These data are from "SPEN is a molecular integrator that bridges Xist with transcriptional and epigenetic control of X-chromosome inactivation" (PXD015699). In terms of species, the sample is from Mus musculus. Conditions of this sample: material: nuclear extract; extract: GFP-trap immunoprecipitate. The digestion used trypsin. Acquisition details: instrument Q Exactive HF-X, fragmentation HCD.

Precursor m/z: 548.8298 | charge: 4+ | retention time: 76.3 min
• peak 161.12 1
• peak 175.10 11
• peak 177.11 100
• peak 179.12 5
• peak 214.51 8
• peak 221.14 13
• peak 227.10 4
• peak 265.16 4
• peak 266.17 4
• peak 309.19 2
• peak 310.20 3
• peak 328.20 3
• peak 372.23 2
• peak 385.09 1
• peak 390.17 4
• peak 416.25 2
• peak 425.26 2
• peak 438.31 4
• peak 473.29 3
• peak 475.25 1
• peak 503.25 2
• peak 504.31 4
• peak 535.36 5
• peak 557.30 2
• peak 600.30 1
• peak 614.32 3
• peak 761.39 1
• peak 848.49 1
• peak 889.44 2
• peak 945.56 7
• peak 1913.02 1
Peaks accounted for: {"425.26": "y3", "848.49": "y7", "945.56": "y8", "473.29": "y8^2+", "438.31": "b4", "535.36": "b5"}
Ranked matches:
1) KVPIPPIPEYLPPVNLIHR (confidence 90%)
Modifications: none
Formula: C106H170N26O24
Calculated mass: 2191.2881 Da
Bonds covered: 5 of 18
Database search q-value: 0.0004
Taxon: Mus musculus
Observed mass: 2191.290 Da